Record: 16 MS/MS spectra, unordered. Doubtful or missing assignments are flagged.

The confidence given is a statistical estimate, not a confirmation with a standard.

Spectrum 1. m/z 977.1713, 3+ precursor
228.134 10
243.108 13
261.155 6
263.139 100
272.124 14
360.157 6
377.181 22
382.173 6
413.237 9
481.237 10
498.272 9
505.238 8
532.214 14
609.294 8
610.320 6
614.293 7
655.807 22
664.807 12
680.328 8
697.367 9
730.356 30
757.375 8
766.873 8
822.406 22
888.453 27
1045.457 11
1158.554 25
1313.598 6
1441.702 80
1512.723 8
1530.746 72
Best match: EAAMESLNQAISTLALLDVAGAGVVQNPF (probable)
Marked peaks: 263.14 = y2, 377.18 = y3, 505.24 = y4, 888.45 = y9, 272.12 = b3, 532.21 = b5, 1045.46 = b10, 1158.55 = b11, 1530.75 = b15, 360.16 = y3-NH3, 1441.70 = b14-H2O, 1512.72 = b15-H2O, 228.13 = int. LN, 243.11 = int. NQ, 413.24 = int. ALLD

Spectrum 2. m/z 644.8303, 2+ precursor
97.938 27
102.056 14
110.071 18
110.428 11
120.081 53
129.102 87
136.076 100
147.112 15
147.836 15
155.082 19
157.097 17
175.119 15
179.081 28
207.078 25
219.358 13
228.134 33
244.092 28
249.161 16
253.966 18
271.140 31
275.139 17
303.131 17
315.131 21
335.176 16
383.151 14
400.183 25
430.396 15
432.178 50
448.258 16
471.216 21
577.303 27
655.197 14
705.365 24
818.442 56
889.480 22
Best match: (carb)-LNEALQELGMK (probable)
Marked peaks: 147.11 = y1, 335.18 = y3, 448.26 = y4, 577.30 = y5, 705.37 = y6, 818.44 = y7, 889.48 = y8, 157.10 = b1, 271.14 = b2, 400.18 = b3, 471.22 = b4, 383.15 = b3-NH3, 129.10 = a1, 315.13 = int. NEA, 102.06 = imm E

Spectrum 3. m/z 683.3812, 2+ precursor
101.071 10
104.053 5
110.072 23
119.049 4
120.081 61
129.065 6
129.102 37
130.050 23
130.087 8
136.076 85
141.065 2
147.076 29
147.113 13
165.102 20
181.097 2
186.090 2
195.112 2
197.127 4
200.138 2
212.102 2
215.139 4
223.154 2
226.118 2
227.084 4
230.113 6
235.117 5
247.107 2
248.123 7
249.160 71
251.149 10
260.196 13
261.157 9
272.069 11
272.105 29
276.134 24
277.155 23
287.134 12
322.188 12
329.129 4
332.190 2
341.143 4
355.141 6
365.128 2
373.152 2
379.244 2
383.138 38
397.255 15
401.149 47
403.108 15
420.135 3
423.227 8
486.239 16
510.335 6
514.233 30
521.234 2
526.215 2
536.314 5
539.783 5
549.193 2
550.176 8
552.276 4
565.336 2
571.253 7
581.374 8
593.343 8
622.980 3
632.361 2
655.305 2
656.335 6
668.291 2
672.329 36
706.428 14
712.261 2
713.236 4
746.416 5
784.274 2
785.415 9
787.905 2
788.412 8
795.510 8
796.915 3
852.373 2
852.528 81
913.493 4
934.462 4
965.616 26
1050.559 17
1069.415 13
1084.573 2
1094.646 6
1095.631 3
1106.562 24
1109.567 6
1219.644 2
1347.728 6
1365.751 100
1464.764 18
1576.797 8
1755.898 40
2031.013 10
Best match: C(pyrocam)KEIGITALHIK (favoured)
Marked peaks: 147.11 = y1, 260.20 = y2, 397.26 = y3, 510.34 = y4, 581.37 = y5, 795.51 = y7, 852.53 = y8, 965.62 = y9, 1094.65 = y10, 272.11 = b2, 401.15 = b3, 514.23 = b4, 571.25 = b5, 1106.56 = b10, 1219.64 = b11, 129.10 = y1-H2O, 130.09 = y1-NH3, 379.24 = y3-H2O, 383.14 = b3-H2O, 373.15 = a3, 486.24 = a4, 1365.75 = precursor, 322.19 = int. ALH, 110.07 = imm H

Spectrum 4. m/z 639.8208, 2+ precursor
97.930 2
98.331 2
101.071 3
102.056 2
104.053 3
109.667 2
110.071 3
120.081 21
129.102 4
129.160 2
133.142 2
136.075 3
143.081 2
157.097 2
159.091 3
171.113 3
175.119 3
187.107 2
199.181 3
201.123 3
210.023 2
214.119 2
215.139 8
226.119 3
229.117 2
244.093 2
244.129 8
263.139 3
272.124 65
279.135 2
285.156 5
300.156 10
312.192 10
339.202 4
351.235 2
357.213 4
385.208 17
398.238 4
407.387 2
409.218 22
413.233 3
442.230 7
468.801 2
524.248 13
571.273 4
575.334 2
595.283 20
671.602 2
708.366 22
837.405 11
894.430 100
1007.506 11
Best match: (carb)-DLIGELADSFR (probable)
Marked peaks: 175.12 = y1, 409.22 = y3, 524.25 = y4, 595.28 = y5, 708.37 = y6, 837.41 = y7, 894.43 = y8, 1007.51 = y9, 272.12 = b2, 385.21 = b3, 442.23 = b4, 571.27 = b5, 244.13 = a2, 357.21 = a3, 171.11 = int. IG, 300.16 = int. IGE, 102.06 = imm E, 120.08 = imm F

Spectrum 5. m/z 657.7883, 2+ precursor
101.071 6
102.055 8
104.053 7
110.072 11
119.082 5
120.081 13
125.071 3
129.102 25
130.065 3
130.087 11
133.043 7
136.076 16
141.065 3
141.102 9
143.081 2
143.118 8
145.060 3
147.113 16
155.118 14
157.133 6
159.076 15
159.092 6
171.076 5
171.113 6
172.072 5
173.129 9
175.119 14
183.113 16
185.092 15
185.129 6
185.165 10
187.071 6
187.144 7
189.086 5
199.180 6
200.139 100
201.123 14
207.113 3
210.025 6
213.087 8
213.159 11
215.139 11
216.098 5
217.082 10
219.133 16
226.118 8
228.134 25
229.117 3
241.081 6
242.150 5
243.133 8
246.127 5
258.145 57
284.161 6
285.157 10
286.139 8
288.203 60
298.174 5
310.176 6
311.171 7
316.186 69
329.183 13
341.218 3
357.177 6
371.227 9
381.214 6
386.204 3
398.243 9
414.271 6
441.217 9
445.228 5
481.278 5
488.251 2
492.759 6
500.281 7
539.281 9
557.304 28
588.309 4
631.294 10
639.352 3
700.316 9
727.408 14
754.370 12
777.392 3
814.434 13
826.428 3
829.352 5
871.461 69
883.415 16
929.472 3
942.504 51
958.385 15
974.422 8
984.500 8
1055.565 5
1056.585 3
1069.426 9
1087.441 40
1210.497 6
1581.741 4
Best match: NIEEEMQMYK (probable)
Marked peaks: 147.11 = y1, 310.18 = y2, 441.22 = y3, 700.32 = y5, 829.35 = y6, 1087.44 = y8, 228.13 = b2, 357.18 = b3, 129.10 = y1-H2O, 130.09 = y1-NH3, 1069.43 = y8-H2O, 200.14 = a2, 329.18 = a3, 101.07 = imm Q, 102.06 = imm E, 104.05 = imm M, 136.08 = imm Y

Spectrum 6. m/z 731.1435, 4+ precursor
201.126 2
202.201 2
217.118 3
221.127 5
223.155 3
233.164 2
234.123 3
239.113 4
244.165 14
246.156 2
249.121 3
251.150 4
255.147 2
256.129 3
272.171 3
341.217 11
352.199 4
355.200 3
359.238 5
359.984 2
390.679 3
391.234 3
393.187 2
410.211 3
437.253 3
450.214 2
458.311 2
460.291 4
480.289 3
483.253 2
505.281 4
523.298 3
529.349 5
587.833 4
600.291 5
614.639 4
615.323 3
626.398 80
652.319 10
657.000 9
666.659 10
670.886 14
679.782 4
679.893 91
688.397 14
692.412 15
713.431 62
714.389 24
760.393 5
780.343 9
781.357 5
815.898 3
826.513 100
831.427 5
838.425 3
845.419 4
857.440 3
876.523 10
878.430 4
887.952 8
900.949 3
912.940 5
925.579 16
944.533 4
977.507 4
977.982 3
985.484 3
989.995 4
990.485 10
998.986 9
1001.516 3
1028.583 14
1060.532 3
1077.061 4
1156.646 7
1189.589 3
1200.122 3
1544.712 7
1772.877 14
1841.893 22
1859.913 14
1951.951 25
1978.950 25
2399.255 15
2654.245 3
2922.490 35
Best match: (carb)-KTHIFTGNTDQHHIVSHVISPAVIAR (outside chance)
Marked peaks: 246.16 = y2, 359.24 = y3, 458.31 = y4, 529.35 = y5, 626.40 = y6, 713.43 = y7, 826.51 = y8, 925.58 = y9, 2399.26 = y22, 1200.12 = y22 2+, 410.21 = b3, 523.30 = b4, 1772.88 = b15, 1859.91 = b16, 998.99 = b17 2+, 255.15 = b2-H2O, 256.13 = b2-NH3, 393.19 = b3-NH3, 505.28 = b4-H2O, 878.43 = b15-NH3 2+, 1841.89 = b16-H2O, 1978.95 = b17-H2O, 990.00 = b17-H2O 2+, 990.49 = b17-NH3 2+, 221.13 = int. FT-CO, 223.16 = int. HI-CO, 239.11 = int. TH, 249.12 = int. FT, 251.15 = int. HI, 352.20 = int. THI, 355.20 = int. SPAV, 437.25 = int. HIVS

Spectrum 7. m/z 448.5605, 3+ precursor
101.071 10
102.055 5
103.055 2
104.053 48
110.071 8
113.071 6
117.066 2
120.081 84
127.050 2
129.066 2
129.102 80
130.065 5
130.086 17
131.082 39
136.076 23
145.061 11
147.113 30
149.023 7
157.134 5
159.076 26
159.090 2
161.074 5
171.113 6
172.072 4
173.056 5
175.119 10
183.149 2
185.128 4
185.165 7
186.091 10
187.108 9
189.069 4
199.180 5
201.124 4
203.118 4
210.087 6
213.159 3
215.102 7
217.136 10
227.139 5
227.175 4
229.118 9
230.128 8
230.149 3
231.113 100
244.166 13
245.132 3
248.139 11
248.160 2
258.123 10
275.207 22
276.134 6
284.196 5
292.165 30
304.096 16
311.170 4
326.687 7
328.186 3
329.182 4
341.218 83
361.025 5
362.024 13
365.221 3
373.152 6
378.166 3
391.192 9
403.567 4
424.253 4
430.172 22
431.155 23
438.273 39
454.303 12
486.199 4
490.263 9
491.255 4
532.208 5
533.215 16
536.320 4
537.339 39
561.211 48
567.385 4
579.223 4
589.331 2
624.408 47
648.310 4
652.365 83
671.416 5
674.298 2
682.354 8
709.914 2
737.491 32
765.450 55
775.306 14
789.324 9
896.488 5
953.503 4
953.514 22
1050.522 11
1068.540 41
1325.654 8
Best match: QFN(deam)GMIDVYKK (secure)
Marked peaks: 147.11 = y1, 275.21 = y2, 438.27 = y3, 537.34 = y4, 652.37 = y5, 326.69 = y5 2+, 765.45 = y6, 896.49 = y7, 953.51 = y8, 1068.54 = y9, 276.13 = b2, 579.22 = b5, 129.10 = y1-H2O, 130.09 = y1-NH3, 1050.52 = y9-H2O, 258.12 = b2-H2O, 373.15 = b3-H2O, 430.17 = b4-H2O, 431.16 = b4-NH3, 561.21 = b5-H2O, 674.30 = b6-H2O, 789.32 = b7-H2O, 101.07 = a1, 248.14 = a2, 145.06 = int. N(deam)G-CO, 161.07 = int. GM-CO, 173.06 = int. N(deam)G, 187.11 = int. DV-CO, 189.07 = int. GM, 201.12 = int. ID-CO, 215.10 = int. DV, 217.14 = int. MI-CO, 229.12 = int. ID, 245.13 = int. MI, 292.17 = int. YK, 304.10 = int. N(deam)GM, 328.19 = int. IDV, 378.17 = int. DVY, 104.05 = imm M, 120.08 = imm F, 136.08 = imm Y

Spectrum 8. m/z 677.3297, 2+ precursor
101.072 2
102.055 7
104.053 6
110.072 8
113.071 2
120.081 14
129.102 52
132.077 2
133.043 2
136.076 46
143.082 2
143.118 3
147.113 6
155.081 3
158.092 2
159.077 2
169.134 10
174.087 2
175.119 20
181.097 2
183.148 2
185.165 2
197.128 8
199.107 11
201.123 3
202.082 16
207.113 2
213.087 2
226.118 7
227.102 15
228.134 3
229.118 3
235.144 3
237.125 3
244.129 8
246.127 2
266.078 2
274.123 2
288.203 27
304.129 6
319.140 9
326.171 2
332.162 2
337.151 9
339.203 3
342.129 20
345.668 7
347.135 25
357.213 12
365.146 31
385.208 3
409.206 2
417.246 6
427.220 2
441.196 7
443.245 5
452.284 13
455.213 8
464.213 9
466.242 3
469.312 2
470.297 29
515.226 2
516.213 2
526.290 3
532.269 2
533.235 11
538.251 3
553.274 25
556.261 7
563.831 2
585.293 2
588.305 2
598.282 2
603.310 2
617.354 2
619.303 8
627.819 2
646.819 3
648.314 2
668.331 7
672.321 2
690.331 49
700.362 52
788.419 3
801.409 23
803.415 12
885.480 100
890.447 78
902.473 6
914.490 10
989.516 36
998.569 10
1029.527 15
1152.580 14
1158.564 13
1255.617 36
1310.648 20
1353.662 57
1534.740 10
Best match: (carb)-GTYVSIHSSGFR (favoured)
Marked peaks: 175.12 = y1, 466.24 = y4, 553.27 = y5, 690.33 = y6, 345.67 = y6 2+, 803.42 = y7, 890.45 = y8, 989.52 = y9, 1152.58 = y10, 202.08 = b2, 365.15 = b3, 464.21 = b4, 158.09 = y1-NH3, 672.32 = y6-H2O, 347.14 = b3-H2O, 533.24 = b5-H2O, 174.09 = a2, 337.15 = a3, 668.33 = precursor-H2O 2+, 1353.66 = precursor, 110.07 = imm H, 120.08 = imm F, 136.08 = imm Y

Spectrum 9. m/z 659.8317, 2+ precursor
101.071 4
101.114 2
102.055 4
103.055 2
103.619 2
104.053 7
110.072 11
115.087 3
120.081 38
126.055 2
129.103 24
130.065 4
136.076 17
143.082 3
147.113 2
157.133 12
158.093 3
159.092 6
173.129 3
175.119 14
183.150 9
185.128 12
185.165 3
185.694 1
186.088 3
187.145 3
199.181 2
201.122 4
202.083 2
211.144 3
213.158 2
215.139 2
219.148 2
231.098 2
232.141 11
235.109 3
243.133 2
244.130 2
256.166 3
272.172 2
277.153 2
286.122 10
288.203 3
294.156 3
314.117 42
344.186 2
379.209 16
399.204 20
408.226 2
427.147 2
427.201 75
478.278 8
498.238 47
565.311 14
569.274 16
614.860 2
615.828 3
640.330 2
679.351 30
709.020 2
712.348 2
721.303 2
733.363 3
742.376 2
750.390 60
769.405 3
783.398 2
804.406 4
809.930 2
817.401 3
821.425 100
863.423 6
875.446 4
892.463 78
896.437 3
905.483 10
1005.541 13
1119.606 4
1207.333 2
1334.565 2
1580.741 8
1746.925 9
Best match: C(pyrocam)AVLAAANSVFGR (favoured)
Marked peaks: 175.12 = y1, 232.14 = y2, 379.21 = y3, 478.28 = y4, 565.31 = y5, 679.35 = y6, 750.39 = y7, 821.43 = y8, 892.46 = y9, 1005.54 = y10, 314.12 = b3, 427.20 = b4, 498.24 = b5, 569.27 = b6, 158.09 = y1-NH3, 733.36 = y7-NH3, 804.41 = y8-NH3, 286.12 = a3, 399.20 = a4, 115.09 = int. AA-CO, 143.08 = int. AA, 157.13 = int. LA-CO, 185.13 = int. LA, 185.17 = int. VL-CO, 186.09 = int. AN, 202.08 = int. NS, 213.16 = int. VL, 256.17 = int. LAA, 120.08 = imm F

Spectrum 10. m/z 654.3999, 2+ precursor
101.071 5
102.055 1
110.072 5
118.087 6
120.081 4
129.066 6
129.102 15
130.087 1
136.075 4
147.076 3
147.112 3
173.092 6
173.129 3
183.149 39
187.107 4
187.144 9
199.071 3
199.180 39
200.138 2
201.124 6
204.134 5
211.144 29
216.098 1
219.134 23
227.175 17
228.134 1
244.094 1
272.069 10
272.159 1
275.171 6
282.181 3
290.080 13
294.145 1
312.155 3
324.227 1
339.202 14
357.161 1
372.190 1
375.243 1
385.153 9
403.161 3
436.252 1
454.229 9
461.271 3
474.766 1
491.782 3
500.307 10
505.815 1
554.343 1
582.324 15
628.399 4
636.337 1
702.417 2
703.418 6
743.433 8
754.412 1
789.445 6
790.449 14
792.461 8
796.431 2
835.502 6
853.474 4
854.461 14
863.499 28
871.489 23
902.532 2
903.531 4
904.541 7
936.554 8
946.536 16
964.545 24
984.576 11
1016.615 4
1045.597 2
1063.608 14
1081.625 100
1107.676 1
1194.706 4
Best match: ILPLQDKPLATV (secure)
Marked peaks: 118.09 = y1, 219.13 = y2, 500.31 = y5, 628.40 = y6, 743.43 = y7, 871.49 = y8, 436.25 = y8 2+, 984.58 = y9, 1081.63 = y10, 1194.71 = y11, 227.18 = b2, 324.23 = b3, 201.12 = y2-H2O, 272.16 = y3-H2O, 853.47 = y8-H2O, 854.46 = y8-NH3, 1063.61 = y10-H2O, 199.18 = a2, 173.09 = int. AT, 183.15 = int. LP-CO, 211.14 = int. LP, 216.10 = int. QD-CO, 244.09 = int. QD, 282.18 = int. PLA, 339.20 = int. PLQ, 372.19 = int. QDK, 454.23 = int. PLQD, 582.32 = int. PLQDK, 101.07 = imm Q

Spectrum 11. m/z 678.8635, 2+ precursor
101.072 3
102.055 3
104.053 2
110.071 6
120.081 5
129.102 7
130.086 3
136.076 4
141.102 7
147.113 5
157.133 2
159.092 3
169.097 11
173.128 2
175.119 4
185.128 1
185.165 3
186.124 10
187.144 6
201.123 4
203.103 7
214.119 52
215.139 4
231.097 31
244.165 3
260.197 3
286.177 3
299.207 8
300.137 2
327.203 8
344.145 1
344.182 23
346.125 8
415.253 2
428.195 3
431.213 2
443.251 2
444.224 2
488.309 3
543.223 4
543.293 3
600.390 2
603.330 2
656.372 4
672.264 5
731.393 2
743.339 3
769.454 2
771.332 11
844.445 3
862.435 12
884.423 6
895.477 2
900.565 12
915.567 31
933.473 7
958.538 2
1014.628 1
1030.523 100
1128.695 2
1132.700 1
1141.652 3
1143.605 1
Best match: (carb)-GLIPAMQDEVIK (probable)
Marked peaks: 147.11 = y1, 260.20 = y2, 488.31 = y4, 603.33 = y5, 731.39 = y6, 862.44 = y7, 933.47 = y8, 1030.52 = y9, 1143.61 = y10, 214.12 = b2, 327.20 = b3, 129.10 = y1-H2O, 130.09 = y1-NH3, 186.12 = a2, 299.21 = a3, 141.10 = int. PA-CO, 169.10 = int. PA, 300.14 = int. PAM, 344.15 = int. DEV, 428.20 = int. PAMQ, 543.22 = int. PAMQD, 672.26 = int. PAMQDE, 101.07 = imm Q, 102.06 = imm E, 104.05 = imm M

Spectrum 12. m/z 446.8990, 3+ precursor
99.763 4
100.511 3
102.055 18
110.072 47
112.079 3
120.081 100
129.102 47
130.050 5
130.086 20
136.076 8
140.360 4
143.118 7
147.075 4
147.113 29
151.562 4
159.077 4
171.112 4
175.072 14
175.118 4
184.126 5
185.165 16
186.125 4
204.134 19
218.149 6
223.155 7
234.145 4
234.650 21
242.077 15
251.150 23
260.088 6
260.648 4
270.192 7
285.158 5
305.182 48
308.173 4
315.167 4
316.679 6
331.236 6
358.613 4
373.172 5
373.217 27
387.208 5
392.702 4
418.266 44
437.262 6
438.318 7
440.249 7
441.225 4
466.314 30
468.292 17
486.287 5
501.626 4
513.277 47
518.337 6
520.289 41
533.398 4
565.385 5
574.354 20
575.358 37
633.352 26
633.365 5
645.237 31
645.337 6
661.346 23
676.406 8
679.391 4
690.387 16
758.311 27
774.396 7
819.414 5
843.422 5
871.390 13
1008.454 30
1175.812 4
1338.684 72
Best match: C(pyrocam)SREELIHLAK (favoured)
Marked peaks: 147.11 = y1, 218.15 = y2, 331.24 = y3, 468.29 = y4, 234.65 = y4 2+, 645.24 = b5, 758.31 = b6, 871.39 = b7, 1008.45 = b8, 129.10 = y1-H2O, 130.09 = y1-NH3, 441.23 = precursor-NH3 3+, 1338.68 = precursor, 102.06 = imm E, 110.07 = imm H

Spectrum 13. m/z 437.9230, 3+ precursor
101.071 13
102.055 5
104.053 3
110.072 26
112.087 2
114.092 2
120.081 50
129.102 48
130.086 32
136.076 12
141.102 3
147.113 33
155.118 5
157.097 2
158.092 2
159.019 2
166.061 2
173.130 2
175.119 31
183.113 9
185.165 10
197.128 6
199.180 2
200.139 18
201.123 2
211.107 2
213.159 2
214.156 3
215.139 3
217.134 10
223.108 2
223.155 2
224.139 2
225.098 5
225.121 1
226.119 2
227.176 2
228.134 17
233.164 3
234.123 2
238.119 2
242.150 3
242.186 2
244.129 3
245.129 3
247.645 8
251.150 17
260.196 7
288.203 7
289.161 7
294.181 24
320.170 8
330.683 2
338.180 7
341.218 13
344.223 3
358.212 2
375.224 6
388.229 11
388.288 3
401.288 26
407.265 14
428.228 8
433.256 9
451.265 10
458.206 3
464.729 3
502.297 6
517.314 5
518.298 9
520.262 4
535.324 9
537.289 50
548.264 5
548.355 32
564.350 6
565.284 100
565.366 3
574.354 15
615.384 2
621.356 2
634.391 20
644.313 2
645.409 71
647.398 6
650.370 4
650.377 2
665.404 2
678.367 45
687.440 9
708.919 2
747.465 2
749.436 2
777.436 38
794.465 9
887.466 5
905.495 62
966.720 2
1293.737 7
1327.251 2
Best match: (carb)-LRDHLVQLFK (probable)
Marked peaks: 147.11 = y1, 294.18 = y2, 407.27 = y3, 535.32 = y4, 634.39 = y5, 157.10 = b1, 428.23 = b3, 565.28 = b4, 678.37 = b5, 777.44 = b6, 905.50 = b7, 130.09 = y1-NH3, 517.31 = y4-H2O, 518.30 = y4-NH3, 330.68 = b5-H2O 2+, 129.10 = a1, 537.29 = a4, 650.37 = a5, 749.44 = a6, 185.17 = int. LV-CO, 200.14 = int. VQ-CO, 213.16 = int. LV, 214.16 = int. QL-CO, 223.16 = int. HL-CO, 228.13 = int. VQ, 242.15 = int. QL, 251.15 = int. HL, 341.22 = int. LVQ, 101.07 = imm Q, 110.07 = imm H, 112.09 = imm R-NH3, 120.08 = imm F

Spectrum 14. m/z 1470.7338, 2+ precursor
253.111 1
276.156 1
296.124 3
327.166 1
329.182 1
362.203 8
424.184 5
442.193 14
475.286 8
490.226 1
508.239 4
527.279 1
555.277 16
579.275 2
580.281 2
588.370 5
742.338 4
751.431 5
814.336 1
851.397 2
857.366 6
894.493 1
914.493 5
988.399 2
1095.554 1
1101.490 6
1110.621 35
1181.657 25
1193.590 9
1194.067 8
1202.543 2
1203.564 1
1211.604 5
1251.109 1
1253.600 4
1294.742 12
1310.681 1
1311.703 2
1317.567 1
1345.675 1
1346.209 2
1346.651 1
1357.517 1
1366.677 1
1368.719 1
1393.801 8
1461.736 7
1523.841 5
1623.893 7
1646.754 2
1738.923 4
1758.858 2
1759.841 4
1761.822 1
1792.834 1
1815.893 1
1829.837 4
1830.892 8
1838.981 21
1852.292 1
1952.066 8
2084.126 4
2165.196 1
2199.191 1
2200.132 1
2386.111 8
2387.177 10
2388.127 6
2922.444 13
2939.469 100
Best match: SYKEAYDMLTN(deam)TEVLAPVYYILGGTK (probable); alternatively SYKEAYDMLTNTEVLAPVYYILGGTK as its M+1 isotope (outside chance)
The extra dalton could be deamidation or an isotope peak.
Marked peaks (top candidate): 362.20 = y4, 475.29 = y5, 588.37 = y6, 751.43 = y7, 914.49 = y8, 1110.62 = y10, 1181.66 = y11, 1294.74 = y12, 1393.80 = y13, 1623.89 = y15, 1738.92 = y16, 2084.13 = y19, 1345.68 = y24 2+, 508.24 = b4, 579.28 = b5, 742.34 = b6, 857.37 = b7, 988.40 = b8, 1101.49 = b9, 1202.54 = b10, 1317.57 = b11, 490.23 = b4-H2O, 1461.74 = precursor-H2O 2+, 329.18 = int. KEA

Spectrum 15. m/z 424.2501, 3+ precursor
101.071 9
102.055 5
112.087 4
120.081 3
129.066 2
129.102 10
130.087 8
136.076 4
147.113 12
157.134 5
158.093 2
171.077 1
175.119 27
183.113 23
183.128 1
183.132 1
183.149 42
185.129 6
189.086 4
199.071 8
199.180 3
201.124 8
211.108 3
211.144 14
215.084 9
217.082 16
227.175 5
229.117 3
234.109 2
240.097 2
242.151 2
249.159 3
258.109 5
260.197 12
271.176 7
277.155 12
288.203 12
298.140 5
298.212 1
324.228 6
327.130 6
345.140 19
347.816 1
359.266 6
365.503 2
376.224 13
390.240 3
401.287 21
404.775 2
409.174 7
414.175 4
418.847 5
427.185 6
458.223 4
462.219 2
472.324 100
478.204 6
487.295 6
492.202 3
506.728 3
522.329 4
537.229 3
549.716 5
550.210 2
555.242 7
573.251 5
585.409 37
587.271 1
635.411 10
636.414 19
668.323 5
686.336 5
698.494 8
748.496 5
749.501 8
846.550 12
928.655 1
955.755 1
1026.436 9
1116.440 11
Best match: EVSEQLIALLR (secure)
Marked peaks: 175.12 = y1, 288.20 = y2, 401.29 = y3, 472.32 = y4, 585.41 = y5, 698.49 = y6, 229.12 = b2, 573.25 = b5, 686.34 = b6, 158.09 = y1-NH3, 271.18 = y2-NH3, 211.11 = b2-H2O, 298.14 = b3-H2O, 427.19 = b4-H2O, 555.24 = b5-H2O, 668.32 = b6-H2O, 102.06 = a1, 201.12 = a2, 298.21 = int. LIA, 327.13 = int. SEQ-H2O, 345.14 = int. SEQ, 458.22 = int. SEQL, 101.07 = imm Q, 112.09 = imm R-NH3

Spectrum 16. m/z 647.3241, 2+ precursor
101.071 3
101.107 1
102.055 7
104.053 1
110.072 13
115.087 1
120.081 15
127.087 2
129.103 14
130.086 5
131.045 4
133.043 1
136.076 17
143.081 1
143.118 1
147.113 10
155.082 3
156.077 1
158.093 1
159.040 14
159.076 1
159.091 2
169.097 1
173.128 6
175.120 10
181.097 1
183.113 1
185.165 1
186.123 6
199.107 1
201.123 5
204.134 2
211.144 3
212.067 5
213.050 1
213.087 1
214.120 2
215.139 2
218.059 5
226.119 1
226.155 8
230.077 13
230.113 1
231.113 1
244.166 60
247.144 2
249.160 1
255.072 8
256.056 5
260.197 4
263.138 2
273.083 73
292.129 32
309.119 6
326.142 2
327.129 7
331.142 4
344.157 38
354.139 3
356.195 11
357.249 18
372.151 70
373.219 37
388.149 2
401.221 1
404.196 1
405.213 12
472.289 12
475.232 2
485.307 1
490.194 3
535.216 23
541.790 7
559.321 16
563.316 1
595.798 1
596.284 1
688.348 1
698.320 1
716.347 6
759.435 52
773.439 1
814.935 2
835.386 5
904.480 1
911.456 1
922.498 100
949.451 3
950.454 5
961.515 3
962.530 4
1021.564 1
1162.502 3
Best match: (carb)-DNVYLSSVPTR (probable)
Marked peaks: 175.12 = y1, 373.22 = y3, 472.29 = y4, 559.32 = y5, 759.44 = y7, 922.50 = y8, 1021.56 = y9, 159.04 = b1, 273.08 = b2, 372.15 = b3, 535.22 = b4, 158.09 = y1-NH3, 356.20 = y3-NH3, 904.48 = y8-H2O, 255.07 = b2-H2O, 256.06 = b2-NH3, 354.14 = b3-H2O, 131.05 = a1, 344.16 = a3, 173.13 = int. LS-CO, 181.10 = int. PT-H2O, 183.11 = int. LS-H2O, 186.12 = int. NV-CO, 199.11 = int. PT, 201.12 = int. LS, 214.12 = int. NV, 263.14 = int. VY, 136.08 = imm Y

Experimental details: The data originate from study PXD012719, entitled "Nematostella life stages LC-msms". Sample source (organism): Nematostella vectensis. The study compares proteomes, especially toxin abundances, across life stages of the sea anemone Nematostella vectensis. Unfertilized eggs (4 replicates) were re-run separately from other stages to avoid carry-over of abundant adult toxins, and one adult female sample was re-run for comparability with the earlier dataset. Proteins were digested with trypsin. Acquired on Q Exactive. Fragments with a clear isotope pattern were recalculated as singly charged ions.